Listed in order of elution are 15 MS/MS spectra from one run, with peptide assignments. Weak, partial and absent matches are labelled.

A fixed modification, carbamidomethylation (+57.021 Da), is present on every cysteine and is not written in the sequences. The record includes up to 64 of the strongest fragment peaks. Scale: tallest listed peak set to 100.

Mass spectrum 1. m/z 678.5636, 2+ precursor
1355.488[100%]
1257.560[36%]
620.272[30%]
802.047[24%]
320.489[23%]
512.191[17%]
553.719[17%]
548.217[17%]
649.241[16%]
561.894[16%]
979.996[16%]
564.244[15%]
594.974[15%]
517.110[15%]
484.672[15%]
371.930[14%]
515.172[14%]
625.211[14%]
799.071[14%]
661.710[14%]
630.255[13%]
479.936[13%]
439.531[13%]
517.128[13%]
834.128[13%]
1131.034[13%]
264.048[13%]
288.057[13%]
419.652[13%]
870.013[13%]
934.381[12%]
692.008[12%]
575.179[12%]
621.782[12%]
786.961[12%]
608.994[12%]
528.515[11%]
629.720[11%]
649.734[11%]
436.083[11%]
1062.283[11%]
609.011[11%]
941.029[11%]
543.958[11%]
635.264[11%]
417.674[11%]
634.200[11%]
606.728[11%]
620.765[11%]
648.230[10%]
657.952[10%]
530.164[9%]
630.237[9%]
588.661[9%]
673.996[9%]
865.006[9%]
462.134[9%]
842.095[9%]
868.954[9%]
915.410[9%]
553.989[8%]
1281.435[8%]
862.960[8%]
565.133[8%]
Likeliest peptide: no reliable match

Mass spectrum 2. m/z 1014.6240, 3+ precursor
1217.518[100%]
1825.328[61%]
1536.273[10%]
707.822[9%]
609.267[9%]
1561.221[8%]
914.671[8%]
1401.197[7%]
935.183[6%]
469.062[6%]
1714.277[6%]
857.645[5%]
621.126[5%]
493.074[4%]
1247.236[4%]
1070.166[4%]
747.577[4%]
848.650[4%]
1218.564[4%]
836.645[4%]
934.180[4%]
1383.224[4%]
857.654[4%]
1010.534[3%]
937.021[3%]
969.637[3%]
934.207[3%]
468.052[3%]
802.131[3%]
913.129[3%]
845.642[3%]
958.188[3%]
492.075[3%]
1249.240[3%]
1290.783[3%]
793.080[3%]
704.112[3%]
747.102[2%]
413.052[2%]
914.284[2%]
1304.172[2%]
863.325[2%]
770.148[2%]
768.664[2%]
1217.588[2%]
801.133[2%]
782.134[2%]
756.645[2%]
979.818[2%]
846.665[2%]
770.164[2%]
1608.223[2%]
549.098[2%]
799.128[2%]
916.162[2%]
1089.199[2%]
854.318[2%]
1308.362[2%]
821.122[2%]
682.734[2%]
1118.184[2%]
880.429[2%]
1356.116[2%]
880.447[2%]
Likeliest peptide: unassigned

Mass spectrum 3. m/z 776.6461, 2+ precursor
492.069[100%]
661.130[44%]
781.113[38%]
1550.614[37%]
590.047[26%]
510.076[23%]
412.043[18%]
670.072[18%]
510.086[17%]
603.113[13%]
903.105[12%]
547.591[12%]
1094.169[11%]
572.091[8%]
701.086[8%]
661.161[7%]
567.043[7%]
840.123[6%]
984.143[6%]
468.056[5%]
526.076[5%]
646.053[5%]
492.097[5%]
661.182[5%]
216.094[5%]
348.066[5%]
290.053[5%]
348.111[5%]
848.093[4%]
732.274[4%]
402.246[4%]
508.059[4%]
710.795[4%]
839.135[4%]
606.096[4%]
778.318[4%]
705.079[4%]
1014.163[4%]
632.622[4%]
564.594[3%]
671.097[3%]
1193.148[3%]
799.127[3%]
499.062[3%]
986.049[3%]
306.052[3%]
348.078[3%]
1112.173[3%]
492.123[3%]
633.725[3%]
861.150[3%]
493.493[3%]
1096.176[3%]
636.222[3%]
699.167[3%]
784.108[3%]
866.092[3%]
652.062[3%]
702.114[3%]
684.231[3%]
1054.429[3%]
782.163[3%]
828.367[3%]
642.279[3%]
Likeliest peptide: unassigned

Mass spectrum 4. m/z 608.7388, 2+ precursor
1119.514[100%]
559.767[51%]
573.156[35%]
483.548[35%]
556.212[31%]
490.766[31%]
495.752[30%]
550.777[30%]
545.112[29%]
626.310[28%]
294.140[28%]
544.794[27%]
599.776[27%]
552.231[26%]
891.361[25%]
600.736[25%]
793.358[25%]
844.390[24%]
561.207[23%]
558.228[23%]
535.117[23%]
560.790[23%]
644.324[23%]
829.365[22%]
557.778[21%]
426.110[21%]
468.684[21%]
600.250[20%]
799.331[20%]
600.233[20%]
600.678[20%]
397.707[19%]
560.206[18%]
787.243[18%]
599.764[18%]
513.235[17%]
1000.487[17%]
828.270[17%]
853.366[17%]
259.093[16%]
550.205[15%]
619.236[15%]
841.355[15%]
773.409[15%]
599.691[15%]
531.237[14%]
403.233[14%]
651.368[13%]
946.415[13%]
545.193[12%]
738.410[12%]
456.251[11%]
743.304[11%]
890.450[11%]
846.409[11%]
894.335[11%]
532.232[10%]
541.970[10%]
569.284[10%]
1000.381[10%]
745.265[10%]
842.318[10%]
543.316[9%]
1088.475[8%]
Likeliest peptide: Y(ph)EEAISCHK
Confidence: 40%
Assigned peaks:
| m/z | ion |
|---|---|
| 531.237 | y4 |
| 573.156 | b4 |
| 600.233 | precursor-NH3++ |
| 600.736 | precursor-NH3++ iso1 |
| 626.310 | y5-H2O |
| 644.324 | y5 |
| 844.390 | y7 |

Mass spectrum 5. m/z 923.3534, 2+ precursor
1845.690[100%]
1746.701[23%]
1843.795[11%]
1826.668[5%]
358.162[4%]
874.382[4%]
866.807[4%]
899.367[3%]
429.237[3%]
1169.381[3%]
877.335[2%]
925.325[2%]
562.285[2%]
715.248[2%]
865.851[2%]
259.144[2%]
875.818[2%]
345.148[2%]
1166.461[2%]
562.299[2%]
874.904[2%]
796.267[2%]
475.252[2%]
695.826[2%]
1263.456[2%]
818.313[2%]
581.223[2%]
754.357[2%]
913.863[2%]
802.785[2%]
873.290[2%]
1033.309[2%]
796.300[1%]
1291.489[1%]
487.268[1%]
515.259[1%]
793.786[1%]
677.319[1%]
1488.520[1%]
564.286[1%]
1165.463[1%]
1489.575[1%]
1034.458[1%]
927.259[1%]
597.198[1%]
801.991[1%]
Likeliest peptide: unidentified

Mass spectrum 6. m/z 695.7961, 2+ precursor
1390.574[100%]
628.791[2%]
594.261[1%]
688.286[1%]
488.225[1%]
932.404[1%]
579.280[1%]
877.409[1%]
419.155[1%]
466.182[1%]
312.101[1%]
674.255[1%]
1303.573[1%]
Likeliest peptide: Y(ph)RNPVSQCMR
Confidence: 45%
Next best: YRNPVS(ph)QCMR, 5%
These differ only in where the modification sits.
Assigned peaks (best match):
| m/z | ion |
|---|---|
| 466.182 | y3 |
| 877.409 | y7 |
| 1390.574 | precursor |

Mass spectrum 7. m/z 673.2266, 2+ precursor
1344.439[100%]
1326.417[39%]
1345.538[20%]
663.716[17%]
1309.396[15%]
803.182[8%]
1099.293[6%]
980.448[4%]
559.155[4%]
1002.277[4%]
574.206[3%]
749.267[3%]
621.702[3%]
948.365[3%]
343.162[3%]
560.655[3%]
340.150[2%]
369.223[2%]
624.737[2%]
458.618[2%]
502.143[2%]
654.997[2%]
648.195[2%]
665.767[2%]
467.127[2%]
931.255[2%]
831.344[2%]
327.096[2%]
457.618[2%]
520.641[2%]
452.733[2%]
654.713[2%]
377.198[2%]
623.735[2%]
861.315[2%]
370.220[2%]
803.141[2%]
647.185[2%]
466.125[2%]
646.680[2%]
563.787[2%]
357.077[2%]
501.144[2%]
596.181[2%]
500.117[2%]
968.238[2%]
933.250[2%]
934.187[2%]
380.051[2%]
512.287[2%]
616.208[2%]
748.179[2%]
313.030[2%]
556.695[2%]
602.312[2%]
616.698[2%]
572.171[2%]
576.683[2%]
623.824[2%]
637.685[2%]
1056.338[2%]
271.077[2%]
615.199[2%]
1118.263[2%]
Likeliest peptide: unassigned

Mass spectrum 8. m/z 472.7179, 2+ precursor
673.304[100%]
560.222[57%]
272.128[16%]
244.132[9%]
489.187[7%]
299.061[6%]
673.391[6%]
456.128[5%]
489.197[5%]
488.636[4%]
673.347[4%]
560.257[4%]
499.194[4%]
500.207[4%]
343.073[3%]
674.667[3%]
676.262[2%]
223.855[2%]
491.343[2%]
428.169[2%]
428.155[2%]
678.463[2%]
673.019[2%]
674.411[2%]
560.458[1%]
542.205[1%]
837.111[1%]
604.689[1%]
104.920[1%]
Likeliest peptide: DGVLAY(ph)AR
Confidence: 55%
Assigned peaks:
| m/z | ion |
|---|---|
| 244.132 | a3 |
| 272.128 | b3 |
| 428.155 | int(LAY(ph)) |
| 489.187 | y3 |
| 499.194 | int(LAY(ph)A) |
| 560.222 | y4 |
| 673.304 | y5 |

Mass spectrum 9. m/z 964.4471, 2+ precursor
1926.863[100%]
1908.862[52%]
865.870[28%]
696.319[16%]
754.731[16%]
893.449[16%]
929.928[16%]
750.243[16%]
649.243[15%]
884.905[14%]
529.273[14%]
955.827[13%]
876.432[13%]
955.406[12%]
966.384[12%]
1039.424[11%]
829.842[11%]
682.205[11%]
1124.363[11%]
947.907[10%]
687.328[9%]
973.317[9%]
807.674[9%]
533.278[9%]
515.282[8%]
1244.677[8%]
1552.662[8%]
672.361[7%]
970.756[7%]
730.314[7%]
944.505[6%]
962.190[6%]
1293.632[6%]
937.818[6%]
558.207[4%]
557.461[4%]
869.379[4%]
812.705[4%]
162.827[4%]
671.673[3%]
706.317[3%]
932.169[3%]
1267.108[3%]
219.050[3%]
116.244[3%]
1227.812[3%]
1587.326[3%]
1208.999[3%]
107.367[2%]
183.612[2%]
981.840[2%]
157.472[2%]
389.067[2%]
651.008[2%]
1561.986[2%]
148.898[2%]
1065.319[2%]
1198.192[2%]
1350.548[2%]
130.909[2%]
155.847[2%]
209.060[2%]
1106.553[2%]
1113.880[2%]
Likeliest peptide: KEDELWAS(ph)FLNDVGPK
Confidence: 35%
Assigned peaks:
| m/z | ion |
|---|---|
| 515.282 | y5 |
| 1039.424 | b8 |

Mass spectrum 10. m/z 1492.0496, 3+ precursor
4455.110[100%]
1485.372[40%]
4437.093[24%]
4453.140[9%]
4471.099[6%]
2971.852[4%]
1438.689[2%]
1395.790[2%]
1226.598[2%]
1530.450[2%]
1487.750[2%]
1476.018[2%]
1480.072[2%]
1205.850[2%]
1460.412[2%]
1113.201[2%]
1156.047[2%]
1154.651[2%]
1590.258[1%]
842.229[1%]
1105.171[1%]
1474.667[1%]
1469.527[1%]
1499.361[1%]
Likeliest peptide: no reliable match

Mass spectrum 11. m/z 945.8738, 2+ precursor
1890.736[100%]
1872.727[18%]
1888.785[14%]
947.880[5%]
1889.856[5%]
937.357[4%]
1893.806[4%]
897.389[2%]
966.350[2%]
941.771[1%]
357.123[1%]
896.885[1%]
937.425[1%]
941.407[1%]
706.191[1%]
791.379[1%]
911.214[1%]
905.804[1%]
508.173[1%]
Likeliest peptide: ERY(ph)DNLEMEY(ph)LQK
Confidence: 45%
Assigned peaks:
| m/z | ion |
|---|---|
| 896.885 | precursor-H3PO4++ |
| 897.389 | precursor-H3PO4++ iso1 |
| 937.357 | precursor-NH3++ |
| 1890.736 | precursor |

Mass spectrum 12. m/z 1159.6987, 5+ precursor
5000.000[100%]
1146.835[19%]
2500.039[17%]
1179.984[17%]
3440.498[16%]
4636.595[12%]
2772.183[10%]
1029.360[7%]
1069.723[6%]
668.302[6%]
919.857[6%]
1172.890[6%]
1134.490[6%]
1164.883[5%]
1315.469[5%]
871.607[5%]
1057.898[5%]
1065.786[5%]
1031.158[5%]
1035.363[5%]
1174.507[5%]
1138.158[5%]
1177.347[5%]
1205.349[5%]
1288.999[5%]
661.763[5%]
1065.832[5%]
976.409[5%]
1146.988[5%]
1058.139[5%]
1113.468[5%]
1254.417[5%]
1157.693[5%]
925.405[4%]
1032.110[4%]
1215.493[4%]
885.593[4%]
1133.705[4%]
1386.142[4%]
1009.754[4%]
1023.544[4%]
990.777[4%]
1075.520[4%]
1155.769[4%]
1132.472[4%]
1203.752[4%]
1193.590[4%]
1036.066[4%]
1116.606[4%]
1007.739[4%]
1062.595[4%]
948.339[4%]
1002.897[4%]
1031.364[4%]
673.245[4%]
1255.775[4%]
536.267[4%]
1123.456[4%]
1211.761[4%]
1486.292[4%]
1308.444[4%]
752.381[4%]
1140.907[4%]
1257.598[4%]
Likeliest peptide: unknown

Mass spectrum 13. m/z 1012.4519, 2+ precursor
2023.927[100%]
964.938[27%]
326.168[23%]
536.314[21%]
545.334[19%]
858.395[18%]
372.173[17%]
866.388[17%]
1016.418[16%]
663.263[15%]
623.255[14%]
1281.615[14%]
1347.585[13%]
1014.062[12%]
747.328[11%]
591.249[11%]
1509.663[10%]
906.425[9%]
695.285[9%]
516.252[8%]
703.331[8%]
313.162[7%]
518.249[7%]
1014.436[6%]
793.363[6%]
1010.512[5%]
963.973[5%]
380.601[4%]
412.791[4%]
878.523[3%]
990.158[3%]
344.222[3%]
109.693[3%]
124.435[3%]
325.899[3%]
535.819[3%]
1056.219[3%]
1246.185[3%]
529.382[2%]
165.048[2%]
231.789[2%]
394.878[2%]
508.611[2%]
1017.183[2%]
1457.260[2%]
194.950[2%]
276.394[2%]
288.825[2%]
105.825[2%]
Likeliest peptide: not identified

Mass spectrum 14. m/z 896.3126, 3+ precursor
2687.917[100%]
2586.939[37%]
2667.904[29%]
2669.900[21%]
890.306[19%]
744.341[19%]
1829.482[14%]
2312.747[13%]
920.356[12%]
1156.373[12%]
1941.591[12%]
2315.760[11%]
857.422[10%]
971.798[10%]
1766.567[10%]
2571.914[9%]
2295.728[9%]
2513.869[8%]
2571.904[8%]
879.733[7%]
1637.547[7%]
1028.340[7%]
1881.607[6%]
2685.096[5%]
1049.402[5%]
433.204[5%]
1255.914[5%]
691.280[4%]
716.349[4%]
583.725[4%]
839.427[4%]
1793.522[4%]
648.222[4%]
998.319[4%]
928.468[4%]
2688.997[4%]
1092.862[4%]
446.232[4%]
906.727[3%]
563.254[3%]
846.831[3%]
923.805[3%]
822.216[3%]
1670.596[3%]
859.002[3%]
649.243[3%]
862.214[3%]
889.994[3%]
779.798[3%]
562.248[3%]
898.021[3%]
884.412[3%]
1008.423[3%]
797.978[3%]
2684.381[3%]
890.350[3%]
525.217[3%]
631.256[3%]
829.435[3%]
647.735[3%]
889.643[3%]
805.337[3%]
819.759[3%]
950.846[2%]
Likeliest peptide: none found

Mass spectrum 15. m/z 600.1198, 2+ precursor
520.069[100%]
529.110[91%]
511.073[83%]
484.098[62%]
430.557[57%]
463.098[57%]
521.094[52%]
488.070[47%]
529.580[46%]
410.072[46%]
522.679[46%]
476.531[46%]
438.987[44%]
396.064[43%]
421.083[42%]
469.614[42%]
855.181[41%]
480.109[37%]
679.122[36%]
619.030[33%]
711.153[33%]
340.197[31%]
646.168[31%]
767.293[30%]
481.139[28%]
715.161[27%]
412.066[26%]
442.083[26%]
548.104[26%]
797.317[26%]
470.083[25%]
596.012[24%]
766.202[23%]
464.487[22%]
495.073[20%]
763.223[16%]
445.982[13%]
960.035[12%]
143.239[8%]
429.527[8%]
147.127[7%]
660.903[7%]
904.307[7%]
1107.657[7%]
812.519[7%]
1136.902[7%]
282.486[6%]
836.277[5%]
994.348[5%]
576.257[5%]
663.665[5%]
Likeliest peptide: not identified

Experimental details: Organism(s): Homo sapiens. Sample conditions: strain: HEK293T; material: cell lysate; extract: TiO2 phosphopeptide enrichment. Digestion of the proteins employed trypsin.